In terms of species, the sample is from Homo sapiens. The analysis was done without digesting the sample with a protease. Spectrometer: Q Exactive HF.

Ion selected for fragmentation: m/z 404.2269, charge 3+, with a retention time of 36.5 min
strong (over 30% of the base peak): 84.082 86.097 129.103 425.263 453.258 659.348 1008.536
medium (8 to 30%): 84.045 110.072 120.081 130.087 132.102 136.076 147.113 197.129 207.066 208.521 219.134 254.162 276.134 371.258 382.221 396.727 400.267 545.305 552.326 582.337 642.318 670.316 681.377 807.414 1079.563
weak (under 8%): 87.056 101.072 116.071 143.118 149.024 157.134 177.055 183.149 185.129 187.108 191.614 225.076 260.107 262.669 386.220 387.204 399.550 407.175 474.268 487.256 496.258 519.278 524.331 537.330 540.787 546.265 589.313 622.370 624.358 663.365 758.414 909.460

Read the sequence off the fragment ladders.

Precursor m/z 404.2269 at 3+ works out to 1209.659 Da neutral mass.

Series: y; read from: C-terminus; start: water plus a proton (19.018):
y1 132.102: +113.084 = L/I
y ion 474.268: +342.166 = a mass that would fit R + W
y ion 545.305: +71.037 = A
y ion 659.348: +114.043 = N
y ion 758.414: +99.066 = V
From the end of the y ladder to the whole peptide (MH+): 452.25 = unidentified residues

b ladder, read from the N-terminal end, beginning with a proton (1.007):
b2 254.162: +253.155 = a mass that would fit P + R
b3 382.221: +128.059 = Q
b4 453.258: +71.037 = A
b5 552.326: +99.068 = V
b ion 1008.536: +456.210 = unidentified residues
b ion 1079.563: +71.027 = A
Between the last b ion and the whole peptide (MH+ - H2O): 113.09 = L/I

Across the two ladders, b 1008.536 to the complement of y 474.268: 271.13 = a mass that would fit D + R

Together the steps give [253.155]QAVNA[271.13]AL, with each open stretch written as its mass. L is written for L/I.

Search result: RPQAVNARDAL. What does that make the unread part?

Gap 253.155 -> RP (253.154)
Gap 271.13 -> RD (271.128)
Whole peptide: calculated 1209.658 Da, measured 1209.659.

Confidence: confident, 99%
Labelled peaks:
m/z 84.045: imm Q-NH3
m/z 86.097: imm L/I
m/z 87.056: imm N
m/z 101.072: imm Q
m/z 132.102: y(1)
m/z 185.129: y(2)-H2O
m/z 191.614: b(3)++
m/z 254.162: b(2)
m/z 382.221: b(3)
m/z 425.263: a(4)
m/z 453.258: b(4)
m/z 474.268: y(4)
m/z 496.258: b(9)-NH3++
m/z 519.278: y(10)-NH3++
m/z 524.331: a(5)
m/z 545.305: y(5)
m/z 552.326: b(5)
m/z 642.318: y(6)-NH3
m/z 659.348: y(6)
m/z 758.414: y(7)
m/z 1008.536: b(9)
m/z 1079.563: b(10)